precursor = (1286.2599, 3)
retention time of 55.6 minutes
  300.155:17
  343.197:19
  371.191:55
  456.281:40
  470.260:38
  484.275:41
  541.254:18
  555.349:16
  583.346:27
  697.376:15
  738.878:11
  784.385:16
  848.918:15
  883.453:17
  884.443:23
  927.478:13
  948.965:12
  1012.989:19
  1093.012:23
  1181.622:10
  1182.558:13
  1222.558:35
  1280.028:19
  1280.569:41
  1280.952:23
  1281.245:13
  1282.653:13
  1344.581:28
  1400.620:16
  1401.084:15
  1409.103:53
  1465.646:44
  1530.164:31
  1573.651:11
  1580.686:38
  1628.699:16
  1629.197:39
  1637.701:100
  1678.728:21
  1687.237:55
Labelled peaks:
300.155,internal EGL
343.197,a4+
371.191,b4+
456.281,a5+
484.275,b5+
541.254,y4+
555.349,a6+
583.346,b6+
697.376,b7+
738.878,y13++
784.385,y6+
848.918,y15++
883.453,y7+
884.443,y16++
927.478,b9+
948.965,y17++
1012.989,y19++
1093.012,y20++
1181.622,y10+
1222.558,y22++
1280.569,parent-NH3+++
1282.653,y11+
1344.581,y24++
1409.103,y25++
1465.646,y26++
1530.164,y27++
1580.686,b30++
1628.699,y29-H2O++
1629.197,y29-NH3++
1637.701,y29++
1678.728,y30-NH3++
1687.237,y30++
Best candidate: IAEGLVNTEIEEDC(cam)VC(cam)GAEAGYGHTAQVVSRPHC(cam)K (0.99)
Modifications: carbamidomethylation on C14, carbamidomethylation on C16 and carbamidomethylation on C34 | Theoretical neutral mass: 3855.7615 Da | Mass error: -0.9 ppm | Share of listed intensity explained: 86% | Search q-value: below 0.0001 | Protein: Apolipophorins (100120378, A0A7M7G5E8)

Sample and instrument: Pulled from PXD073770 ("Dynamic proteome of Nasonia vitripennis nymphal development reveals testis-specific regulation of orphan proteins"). Sample organism: Nasonia vitripennis. The proteins had been digested by trypsin. What were the spectra measured on? Q Exactive HF.